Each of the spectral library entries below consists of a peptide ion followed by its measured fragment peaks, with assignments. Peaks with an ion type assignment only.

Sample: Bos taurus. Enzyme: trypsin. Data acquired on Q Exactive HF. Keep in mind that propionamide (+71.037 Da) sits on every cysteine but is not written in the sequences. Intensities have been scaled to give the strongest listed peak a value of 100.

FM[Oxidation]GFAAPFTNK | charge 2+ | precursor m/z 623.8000
120.081 96 immonium F
129.102 42 y1-H2O
147.112 32 y1
231.113 44 b2-CH4SO
295.112 46 b2
352.132 34 b3
362.203 32 y3
606.326 100 y5
677.356 38 y6
748.393 33 y7
952.487 85 y9
Assignment confidence: 0.99